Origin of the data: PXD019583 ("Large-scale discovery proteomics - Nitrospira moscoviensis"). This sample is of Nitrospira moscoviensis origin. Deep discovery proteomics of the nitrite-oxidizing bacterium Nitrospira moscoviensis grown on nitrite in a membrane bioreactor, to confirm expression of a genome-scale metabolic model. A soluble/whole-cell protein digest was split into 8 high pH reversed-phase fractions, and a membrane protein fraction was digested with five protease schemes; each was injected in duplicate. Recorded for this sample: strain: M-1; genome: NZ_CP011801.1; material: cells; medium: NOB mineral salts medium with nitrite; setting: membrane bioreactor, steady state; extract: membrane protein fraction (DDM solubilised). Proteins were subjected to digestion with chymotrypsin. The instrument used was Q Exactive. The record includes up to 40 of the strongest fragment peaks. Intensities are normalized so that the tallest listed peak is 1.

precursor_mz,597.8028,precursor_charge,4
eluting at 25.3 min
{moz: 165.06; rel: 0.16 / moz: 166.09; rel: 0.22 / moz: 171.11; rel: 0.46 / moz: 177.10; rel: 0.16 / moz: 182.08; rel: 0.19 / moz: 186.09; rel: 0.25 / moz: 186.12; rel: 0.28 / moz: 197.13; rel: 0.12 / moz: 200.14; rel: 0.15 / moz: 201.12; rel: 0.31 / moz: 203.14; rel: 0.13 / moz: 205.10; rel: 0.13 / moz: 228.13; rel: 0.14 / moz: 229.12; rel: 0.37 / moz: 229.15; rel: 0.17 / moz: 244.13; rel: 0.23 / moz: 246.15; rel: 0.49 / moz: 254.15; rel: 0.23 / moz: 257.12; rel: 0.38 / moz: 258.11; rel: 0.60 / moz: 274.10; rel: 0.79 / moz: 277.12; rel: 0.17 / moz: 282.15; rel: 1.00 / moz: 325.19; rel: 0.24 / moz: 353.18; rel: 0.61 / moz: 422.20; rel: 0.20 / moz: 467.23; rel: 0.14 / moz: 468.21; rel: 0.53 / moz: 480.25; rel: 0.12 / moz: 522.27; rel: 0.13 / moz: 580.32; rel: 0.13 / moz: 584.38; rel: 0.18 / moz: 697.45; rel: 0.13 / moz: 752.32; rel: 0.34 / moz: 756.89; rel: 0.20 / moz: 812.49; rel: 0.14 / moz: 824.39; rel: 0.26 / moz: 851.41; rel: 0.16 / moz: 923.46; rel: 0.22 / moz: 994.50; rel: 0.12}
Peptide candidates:
- AVTGDLGFDPVHQTVKGADGKEF (0.60)
Precursor neutral mass: 2387.182 Da
Interpreted peaks: y1 166.09 | y4 480.25 | y8 851.41 | y14++ 756.89 | b2 171.11 | y2-H2O 277.12 | b3-H2O 254.15